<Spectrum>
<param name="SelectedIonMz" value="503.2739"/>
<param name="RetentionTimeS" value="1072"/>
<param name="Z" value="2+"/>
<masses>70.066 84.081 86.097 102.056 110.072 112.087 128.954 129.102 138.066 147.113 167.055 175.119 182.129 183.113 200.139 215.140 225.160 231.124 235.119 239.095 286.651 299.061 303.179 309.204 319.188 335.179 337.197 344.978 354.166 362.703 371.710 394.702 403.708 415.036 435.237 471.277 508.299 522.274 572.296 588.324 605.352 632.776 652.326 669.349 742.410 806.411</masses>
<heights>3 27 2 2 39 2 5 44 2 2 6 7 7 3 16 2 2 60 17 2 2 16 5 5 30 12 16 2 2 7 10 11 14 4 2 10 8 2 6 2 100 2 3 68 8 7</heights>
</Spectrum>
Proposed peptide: AKHPHLM[Oxidation]R
Estimated confidence: 99%
PTMs: oxidation on M7
Molecular formula: C43H72N16O10S
Calculated mass: 1004.5338 Da
Protein match: Elongation factor 1-gamma 2 (TEF4, P36008)
Protein positions: 180-187
Species: Saccharomyces cerevisiae
Precursor neutral mass: 1004.533 Da
Stretches of unproven order: A1-K2, L6-M7
Peaks accounted for: 70.066 (imm P) | 84.081 (imm K-NH3) | 86.097 (imm L/I) | 110.072 (imm H) | 112.087 (imm R-NH3) | 175.119 (y1) | 182.129 (b2-H2O) | 183.113 (b2-NH3) | 200.139 (b2) | 286.651 (y4 2+) | 303.179 (y5-CH4SO 2+) | 309.204 (a3) | 319.188 (b3-H2O) | 335.179 (y5 2+) | 337.197 (b3) | 371.710 (y6-CH4SO 2+) | 403.708 (y6 2+) | 435.237 (y3) | 471.277 (p-CH4SO 2+) | 508.299 (y4-CH4SO) | 572.296 (y4) | 605.352 (y5-CH4SO) | 652.326 (y5-NH3) | 669.349 (y5) | 742.410 (y6-CH4SO) | 806.411 (y6)

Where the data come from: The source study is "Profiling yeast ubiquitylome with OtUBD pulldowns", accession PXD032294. Sample from Saccharomyces cerevisiae. Sample conditions: material: whole cell lysate, affinity pulldown eluate; medium: YPD; time: mid-exponential phase. The proteins were cleaved with trypsin. Spectra were acquired on Q Exactive.